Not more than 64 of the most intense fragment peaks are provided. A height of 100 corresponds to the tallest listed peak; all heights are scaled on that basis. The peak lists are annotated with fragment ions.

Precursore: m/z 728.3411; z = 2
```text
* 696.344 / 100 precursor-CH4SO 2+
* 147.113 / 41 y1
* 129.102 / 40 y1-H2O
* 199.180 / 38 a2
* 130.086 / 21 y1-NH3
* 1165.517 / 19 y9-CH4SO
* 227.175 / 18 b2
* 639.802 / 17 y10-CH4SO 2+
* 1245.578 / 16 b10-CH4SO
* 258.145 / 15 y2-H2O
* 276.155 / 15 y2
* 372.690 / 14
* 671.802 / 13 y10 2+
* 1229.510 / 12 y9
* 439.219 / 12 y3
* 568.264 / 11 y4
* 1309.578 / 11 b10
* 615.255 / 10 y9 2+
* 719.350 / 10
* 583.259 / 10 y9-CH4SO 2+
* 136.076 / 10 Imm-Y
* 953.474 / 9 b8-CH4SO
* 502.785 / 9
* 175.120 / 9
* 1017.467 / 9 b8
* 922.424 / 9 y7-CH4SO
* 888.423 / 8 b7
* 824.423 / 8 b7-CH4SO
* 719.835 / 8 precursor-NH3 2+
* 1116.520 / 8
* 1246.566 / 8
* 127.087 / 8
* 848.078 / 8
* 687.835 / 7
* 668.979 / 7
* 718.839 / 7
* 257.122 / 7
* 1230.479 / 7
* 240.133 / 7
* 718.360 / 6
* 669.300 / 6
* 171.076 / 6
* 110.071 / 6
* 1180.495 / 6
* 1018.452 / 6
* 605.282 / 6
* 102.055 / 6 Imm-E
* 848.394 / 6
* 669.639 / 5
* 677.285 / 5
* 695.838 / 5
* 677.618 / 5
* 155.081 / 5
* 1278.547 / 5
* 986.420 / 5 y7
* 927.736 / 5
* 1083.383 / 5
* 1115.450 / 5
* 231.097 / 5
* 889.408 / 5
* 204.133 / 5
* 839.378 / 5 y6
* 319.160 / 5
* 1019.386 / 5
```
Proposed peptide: ILNEM[+15.9949]RDQ[+0.9840]YEK
How sure: firm, 98%
Other candidates: n/a
PTMs: oxidation on M5 and deamidation on Q8
Chemical formula: C61H98N16O23S
Calculated mass: 1454.6711 Da
Error: -2.4 ppm
Share of listed intensity explained: 68%
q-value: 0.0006
Observed mass: 1454.668 Da
Stretches of unproven order: N3-E4, R6-D7

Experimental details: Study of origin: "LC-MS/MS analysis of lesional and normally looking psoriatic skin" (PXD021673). Sample: Homo sapiens. Recorded for this sample: material: healthy skin; clinical group: healthy volunteer. The digest was prepared with trypsin. The peptide ions were fragmented by HCD; the mass spectrometer was Q Exactive.